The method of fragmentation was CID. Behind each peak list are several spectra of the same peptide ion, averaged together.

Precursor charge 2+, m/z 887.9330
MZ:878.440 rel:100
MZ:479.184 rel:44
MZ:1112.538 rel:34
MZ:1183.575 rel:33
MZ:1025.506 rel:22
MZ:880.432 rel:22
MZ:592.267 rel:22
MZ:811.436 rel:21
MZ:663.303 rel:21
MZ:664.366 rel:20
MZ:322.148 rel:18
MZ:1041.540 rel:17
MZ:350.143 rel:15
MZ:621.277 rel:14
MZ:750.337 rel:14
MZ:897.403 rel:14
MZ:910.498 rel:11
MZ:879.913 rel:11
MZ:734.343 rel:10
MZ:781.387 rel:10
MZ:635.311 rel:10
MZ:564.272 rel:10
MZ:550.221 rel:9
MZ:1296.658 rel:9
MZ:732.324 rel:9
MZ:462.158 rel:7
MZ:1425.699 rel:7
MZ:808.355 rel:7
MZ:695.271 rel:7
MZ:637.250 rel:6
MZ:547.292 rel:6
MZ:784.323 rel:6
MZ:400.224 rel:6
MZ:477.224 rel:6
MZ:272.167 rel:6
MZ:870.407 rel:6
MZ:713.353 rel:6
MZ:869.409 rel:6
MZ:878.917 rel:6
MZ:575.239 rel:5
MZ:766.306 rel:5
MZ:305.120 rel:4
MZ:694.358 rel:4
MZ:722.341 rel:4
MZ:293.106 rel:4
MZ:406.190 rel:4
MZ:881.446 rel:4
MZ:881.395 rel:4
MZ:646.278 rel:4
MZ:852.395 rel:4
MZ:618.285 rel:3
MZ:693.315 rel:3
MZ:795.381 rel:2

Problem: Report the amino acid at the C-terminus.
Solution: R, arginine.

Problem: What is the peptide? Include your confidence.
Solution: WYEIASFPSFFQPR
Estimated probability: 0.99

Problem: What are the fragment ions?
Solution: y2+ at 272.17, internal YE at 293.11, a2+ at 322.15, b2+ at 350.14, y3+ at 400.22, internal YEI at 406.19, internal YEIA at 477.22, b3+ at 479.18, y4+ at 547.29, a4+ at 564.27, b4+ at 592.27, a5+ at 635.31, b5+ at 663.30, y5+ at 694.36, y12++ at 713.35, a6+ at 722.34, b6-H2O+ at 732.32, b6+ at 750.34, y6+ at 781.39, a7+ at 869.41, a7+ isotope at 870.41, y7+ at 878.44, p-H2O++ at 878.92, b7+ at 897.40, y8+ at 1025.51, y9+ at 1112.54, y10+ at 1183.58, y11+ at 1296.66, y12+ at 1425.70

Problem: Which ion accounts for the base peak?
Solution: The ion observed at m/z 878.440 is y7+. It represents the last 7 residues (PSFFQPR), charge 1+.

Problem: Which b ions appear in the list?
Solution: b2, b3, b4, b5, b6 and b7.

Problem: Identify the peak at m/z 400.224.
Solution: Identity of m/z 400.224: y3+ - the last 3 residues (QPR), charge 1+.

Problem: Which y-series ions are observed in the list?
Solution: y2, y3, y4, y5, y6, y7, y8, y9, y10, y11 and y12.